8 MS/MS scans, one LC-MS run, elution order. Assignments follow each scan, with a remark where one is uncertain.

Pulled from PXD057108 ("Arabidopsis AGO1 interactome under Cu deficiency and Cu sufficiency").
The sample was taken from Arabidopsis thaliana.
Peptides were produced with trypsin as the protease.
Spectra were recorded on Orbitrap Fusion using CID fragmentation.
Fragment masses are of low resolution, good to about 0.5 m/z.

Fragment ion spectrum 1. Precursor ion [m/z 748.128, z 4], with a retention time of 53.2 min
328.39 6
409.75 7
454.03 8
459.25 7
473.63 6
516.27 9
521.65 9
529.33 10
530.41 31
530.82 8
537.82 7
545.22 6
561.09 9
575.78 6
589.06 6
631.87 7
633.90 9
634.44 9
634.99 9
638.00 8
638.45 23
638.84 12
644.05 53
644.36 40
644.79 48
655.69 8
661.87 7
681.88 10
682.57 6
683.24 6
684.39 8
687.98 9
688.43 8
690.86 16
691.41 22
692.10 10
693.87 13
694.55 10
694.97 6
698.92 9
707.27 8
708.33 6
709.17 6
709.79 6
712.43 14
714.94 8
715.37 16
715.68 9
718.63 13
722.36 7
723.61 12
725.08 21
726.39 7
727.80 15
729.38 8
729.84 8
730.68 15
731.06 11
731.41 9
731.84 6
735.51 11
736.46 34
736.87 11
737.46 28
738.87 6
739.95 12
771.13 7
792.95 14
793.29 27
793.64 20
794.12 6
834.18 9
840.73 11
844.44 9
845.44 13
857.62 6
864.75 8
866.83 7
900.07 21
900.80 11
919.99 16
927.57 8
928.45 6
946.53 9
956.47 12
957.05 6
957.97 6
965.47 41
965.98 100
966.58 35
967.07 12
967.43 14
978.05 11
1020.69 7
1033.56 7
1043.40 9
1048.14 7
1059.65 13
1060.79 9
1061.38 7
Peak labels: no ion series assigned
Call: unknown
Neutral mass: 2988.483 Da

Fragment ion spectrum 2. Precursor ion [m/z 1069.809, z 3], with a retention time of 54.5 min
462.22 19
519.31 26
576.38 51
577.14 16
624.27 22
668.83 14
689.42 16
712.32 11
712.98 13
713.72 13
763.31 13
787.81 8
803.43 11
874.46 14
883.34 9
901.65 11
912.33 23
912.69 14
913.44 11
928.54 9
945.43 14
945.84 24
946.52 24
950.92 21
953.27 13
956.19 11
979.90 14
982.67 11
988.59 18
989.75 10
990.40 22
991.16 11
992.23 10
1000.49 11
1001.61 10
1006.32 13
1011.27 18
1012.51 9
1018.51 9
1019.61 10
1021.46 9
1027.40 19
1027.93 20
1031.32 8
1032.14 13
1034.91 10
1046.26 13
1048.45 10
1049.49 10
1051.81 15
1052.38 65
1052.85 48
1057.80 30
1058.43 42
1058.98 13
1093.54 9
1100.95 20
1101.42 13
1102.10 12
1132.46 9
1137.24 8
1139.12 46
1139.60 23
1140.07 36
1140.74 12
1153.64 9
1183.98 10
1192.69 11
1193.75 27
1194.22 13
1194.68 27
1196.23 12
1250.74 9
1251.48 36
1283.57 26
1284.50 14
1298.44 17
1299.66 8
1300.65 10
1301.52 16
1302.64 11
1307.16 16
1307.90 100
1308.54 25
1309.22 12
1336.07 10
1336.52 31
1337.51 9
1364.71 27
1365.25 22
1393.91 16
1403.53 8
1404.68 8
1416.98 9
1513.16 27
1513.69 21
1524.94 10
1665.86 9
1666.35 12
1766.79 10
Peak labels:
462.22  y4
519.31  y5
576.38  y6
689.42  y7
803.43  y8
874.46  y9
901.65  y19²⁺
928.54  b10
988.59  y10
989.75  y10 isotope
1018.51  y21²⁺
1139.12  y24²⁺
1192.69  y12
1196.23  y25²⁺
1336.52  y14
1337.51  y14 isotope
1364.71  y28²⁺
1403.53  b15
1404.68  b15 isotope
1524.94  y16
Call: TGGGM[Oxidation]GYSSNPSGFSGGYTSSGGFNANLGGPSMK selected as M+3
Conf.: 80%
Other contenders: TGGGM[Oxidation]GYSSN[Deamidated]PSGFSGGYTSSGGFNANLGGPSMK selected as M+2 (5%); none of these (15%)
Neutral mass: 3206.405 Da (M+3 peak)

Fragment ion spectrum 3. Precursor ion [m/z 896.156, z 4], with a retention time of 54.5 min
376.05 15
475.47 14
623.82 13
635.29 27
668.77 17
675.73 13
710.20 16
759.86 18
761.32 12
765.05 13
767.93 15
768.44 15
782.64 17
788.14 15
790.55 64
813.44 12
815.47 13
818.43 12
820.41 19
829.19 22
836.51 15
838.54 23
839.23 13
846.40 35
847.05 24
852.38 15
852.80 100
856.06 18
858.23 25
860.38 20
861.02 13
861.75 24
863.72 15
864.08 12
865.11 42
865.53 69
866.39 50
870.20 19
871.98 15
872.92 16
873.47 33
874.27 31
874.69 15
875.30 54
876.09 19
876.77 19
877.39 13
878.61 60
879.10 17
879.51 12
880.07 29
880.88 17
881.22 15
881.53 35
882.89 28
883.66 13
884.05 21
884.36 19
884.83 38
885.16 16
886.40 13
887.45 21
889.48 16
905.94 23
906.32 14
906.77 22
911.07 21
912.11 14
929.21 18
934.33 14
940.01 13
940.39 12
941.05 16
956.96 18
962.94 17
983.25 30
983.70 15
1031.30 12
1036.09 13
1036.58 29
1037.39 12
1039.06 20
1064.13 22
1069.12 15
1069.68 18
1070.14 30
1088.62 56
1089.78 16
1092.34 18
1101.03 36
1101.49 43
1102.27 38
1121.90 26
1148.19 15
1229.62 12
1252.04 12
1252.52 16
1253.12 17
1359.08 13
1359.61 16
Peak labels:
376.05  y4
635.29  y6
865.53  y8
873.47  b24³⁺
877.39  y16²⁺
1101.49  y21²⁺
1252.04  b23²⁺
Call: AFFDVHDQEGSFPGGVHLEM[Oxidation]TGQNVTEC[Carbamidomethyl]VGGSR selected as M+1
Conf.: 75%
Other contenders: none of these (25%)
Neutral mass: 3580.595 Da (M+1 peak)

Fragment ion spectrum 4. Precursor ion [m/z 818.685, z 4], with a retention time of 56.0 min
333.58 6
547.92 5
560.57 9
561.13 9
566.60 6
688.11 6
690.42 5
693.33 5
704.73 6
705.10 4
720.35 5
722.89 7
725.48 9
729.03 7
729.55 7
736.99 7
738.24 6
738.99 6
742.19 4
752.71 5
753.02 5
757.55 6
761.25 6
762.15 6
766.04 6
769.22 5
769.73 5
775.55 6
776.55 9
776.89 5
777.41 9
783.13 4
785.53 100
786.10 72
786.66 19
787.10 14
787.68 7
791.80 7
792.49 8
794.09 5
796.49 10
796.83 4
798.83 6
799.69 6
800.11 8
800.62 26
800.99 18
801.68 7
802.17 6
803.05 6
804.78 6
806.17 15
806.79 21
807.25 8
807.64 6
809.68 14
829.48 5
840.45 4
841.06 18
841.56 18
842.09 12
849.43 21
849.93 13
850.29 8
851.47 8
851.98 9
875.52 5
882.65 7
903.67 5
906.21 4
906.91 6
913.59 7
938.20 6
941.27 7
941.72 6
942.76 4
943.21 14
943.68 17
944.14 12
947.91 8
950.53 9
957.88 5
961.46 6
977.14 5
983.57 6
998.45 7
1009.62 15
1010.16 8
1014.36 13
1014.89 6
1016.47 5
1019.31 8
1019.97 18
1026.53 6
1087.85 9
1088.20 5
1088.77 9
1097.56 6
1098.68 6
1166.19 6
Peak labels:
725.48  y20³⁺
776.55  y15-H2O²⁺
785.53  y15²⁺
796.49  y7-NH3
849.43  y16²⁺
851.47  b16²⁺
943.68  b18²⁺
998.45  b10
1014.36  y19²⁺
1019.31  y29³⁺
1087.85  y20²⁺
1097.56  b11
Call: SKPETGEVIGVFESLQPSDTDLGAKVPKDVK selected as M+1
Conf.: 70%
Other contenders: SKPETGEVIGVFESLQ[Deamidated]PSDTDLGAKVPKDVK (15%); none of these (15%)
Neutral mass: 3270.711 Da (M+1 peak)

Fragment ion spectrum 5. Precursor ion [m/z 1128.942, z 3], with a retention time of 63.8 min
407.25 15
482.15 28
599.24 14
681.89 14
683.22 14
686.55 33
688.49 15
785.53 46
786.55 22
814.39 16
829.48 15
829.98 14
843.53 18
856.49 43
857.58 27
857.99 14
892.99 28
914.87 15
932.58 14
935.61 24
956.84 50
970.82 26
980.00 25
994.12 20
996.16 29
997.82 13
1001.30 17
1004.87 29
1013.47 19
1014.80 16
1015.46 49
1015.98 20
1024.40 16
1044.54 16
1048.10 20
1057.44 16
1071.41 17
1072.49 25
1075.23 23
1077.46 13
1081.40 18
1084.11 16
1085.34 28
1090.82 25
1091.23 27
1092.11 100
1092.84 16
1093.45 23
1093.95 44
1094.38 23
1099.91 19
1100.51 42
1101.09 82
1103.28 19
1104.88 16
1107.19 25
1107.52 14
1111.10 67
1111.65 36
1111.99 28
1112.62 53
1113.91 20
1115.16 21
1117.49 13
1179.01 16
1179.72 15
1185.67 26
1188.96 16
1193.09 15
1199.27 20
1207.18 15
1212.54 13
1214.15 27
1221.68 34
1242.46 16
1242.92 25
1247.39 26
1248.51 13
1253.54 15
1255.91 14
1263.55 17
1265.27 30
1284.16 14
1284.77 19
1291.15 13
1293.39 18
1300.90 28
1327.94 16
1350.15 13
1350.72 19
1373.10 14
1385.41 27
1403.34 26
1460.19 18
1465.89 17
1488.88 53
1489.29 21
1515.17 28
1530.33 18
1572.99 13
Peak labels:
599.24  y5
686.55  y6
785.53  y7
786.55  y7 isotope
843.53  b16²⁺
856.49  y8
857.58  y8 isotope
994.12  b19²⁺
1100.51  b21²⁺
1107.52  b11
1185.67  y11
1265.27  b24²⁺
1284.77  y12
1300.90  b25²⁺
1350.15  b26²⁺
Call: LKPPFPAN[Deamidated]AGLYGC[Carbamidomethyl]PTTVTNVETVAVSPTILR
Conf.: 55%
Other contenders: LKPPFPANAGLYGC[Carbamidomethyl]PTTVTN[Deamidated]VETVAVSPTILR (5%); none of these (40%)
Neutral mass: 3383.804 Da

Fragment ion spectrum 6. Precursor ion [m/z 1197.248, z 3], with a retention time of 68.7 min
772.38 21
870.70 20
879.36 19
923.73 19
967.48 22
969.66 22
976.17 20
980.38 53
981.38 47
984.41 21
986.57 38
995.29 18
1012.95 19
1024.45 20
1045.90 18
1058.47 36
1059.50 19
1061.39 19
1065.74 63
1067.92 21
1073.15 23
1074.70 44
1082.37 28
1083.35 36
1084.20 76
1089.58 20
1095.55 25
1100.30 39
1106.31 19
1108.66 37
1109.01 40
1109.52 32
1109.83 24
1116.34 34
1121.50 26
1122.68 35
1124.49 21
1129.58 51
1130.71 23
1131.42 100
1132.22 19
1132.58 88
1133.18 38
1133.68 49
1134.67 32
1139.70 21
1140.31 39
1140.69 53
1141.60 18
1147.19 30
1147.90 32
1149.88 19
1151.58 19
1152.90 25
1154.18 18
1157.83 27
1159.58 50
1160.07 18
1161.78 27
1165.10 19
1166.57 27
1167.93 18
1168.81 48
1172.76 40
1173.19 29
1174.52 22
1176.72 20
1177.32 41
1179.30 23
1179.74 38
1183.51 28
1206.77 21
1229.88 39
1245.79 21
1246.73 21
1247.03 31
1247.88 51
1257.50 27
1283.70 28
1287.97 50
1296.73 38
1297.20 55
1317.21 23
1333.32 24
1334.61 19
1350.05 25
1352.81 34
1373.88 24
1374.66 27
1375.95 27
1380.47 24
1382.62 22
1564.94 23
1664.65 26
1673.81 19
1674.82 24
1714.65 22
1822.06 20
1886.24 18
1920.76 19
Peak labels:
1109.01  b20²⁺
1154.18  y20²⁺
1173.19  b21²⁺
1229.88  b22²⁺
1245.79  y11
1283.70  b12
1334.61  b24²⁺
1564.94  b28²⁺
1674.82  b15
Call: MILGTHTSESEPN[Deamidated]YLMLAQVQLPLDDTESEAR
Conf.: 40%
Other contenders: MILGTHTSESEPNYLMLAQVQLPLDDTESEAR selected as M+1 (15%); MILGTHTSESEPNYLMLAQ[Deamidated]VQLPLDDTESEAR (10%); none of these (35%)
Neutral mass: 3588.722 Da

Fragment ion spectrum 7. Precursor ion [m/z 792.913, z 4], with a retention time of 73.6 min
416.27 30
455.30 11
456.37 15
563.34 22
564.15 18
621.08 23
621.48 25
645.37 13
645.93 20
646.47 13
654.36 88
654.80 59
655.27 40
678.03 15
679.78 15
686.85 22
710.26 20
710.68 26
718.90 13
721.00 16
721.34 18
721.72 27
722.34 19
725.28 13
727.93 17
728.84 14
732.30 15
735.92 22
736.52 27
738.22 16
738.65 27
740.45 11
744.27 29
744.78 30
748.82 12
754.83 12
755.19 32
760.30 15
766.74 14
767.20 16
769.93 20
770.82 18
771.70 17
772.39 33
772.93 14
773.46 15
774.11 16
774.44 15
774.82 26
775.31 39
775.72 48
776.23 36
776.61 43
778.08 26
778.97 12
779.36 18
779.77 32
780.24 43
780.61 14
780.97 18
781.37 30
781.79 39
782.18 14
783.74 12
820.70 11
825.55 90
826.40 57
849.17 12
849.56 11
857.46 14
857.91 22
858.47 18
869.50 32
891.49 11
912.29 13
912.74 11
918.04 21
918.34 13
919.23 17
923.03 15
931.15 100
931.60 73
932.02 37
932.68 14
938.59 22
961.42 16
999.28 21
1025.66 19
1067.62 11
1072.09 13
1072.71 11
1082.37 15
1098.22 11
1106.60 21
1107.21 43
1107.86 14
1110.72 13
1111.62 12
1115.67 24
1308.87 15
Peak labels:
416.27  y4
563.34  y5
654.36  y12²⁺
710.26  y6
781.79  b21³⁺
825.55  y7
826.40  y7 isotope
849.56  y15²⁺
857.46  b15²⁺
869.50  b23³⁺
931.15  b16²⁺
938.59  y8
1025.66  y9
1072.09  b19²⁺
1115.67  b20²⁺
Call: TDKIKDEDIVTLVDQFPGQSIDFFGALR selected as M+1
Conf.: 85%
Other contenders: none of these (15%)
Neutral mass: 3167.623 Da (M+1 peak)

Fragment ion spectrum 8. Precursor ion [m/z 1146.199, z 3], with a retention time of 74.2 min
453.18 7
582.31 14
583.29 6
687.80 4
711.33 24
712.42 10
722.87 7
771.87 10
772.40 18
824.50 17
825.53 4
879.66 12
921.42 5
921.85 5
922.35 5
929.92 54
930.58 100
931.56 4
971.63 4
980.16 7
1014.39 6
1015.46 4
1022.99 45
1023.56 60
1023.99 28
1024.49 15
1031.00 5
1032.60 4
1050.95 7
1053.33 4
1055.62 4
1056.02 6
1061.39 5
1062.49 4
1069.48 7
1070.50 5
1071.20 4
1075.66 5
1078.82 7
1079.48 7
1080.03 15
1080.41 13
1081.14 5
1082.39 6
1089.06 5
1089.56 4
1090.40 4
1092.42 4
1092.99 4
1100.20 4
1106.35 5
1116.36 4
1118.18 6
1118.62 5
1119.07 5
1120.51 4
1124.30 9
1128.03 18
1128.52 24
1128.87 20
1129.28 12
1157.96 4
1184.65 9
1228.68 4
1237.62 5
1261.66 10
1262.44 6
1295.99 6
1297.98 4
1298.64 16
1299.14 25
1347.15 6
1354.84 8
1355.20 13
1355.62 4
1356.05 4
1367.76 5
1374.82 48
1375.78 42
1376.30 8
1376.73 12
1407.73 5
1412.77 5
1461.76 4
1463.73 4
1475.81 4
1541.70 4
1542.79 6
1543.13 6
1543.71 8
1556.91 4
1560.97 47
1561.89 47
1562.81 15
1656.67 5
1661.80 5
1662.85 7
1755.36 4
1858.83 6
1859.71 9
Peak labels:
582.31  y4
583.29  y4 isotope
711.33  y5
712.42  y5 isotope
771.87  b14-H2O²⁺
824.50  y6
825.53  y6 isotope
930.58  b17-H2O²⁺
971.63  y7
1031.00  y17²⁺
1118.18  b20²⁺
1261.66  b11
1374.82  b12
1375.78  b12 isotope
1461.76  b13
1560.97  b14
1561.89  b14 isotope
Call: YQLPSEDLDSLISVTTDEDLDNM[Oxidation]IEEYDR selected as M+2
Conf.: 45%
Other contenders: YQLPSEDLDSLISVTTDEDLDN[Deamidated]M[Oxidation]IEEYDR selected as M+1 (30%); none of these (25%)
Neutral mass: 3435.575 Da (M+2 peak)